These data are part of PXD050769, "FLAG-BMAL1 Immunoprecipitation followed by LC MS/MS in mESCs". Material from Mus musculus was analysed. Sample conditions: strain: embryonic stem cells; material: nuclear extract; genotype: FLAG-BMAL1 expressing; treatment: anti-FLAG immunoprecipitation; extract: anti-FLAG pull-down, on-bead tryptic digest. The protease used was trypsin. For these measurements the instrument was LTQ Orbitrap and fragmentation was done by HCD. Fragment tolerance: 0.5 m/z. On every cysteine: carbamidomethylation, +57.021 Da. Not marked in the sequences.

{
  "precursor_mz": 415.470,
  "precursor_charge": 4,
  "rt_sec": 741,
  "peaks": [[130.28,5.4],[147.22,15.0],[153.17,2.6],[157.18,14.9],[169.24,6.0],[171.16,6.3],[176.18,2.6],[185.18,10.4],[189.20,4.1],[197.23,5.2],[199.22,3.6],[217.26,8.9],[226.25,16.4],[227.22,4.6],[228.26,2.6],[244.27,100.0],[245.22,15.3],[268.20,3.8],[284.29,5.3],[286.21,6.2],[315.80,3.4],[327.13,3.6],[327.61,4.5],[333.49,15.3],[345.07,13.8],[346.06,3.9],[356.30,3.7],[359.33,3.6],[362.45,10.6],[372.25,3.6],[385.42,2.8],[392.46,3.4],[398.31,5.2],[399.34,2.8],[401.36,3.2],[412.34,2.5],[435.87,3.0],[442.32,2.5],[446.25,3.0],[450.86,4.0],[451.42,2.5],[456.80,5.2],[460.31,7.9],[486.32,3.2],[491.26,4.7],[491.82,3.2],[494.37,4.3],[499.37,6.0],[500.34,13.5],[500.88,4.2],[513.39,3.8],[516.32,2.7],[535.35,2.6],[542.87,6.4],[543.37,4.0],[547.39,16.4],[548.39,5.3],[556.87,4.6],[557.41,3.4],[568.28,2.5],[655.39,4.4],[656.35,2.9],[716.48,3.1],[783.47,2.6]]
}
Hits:
* SPVKQDKSEISTDPK (0.99)
Modifications: none
Formula: C70H119N19O27
Taxon: Mus musculus
Order not fixed by the main ion series: S1-P2, Q5-D6
Explained peaks: y1 147.22, a2 157.18, b2 185.18, y2-H2O 226.25, y2 244.27, b3 284.29, y3 359.33, b4 412.34, b8^2 435.87, y4-H2O 442.32, y4 460.31, b9^2 500.34, y5 547.39, y5 iso1 548.39, b10^2 556.87, b6 655.39, b7 783.47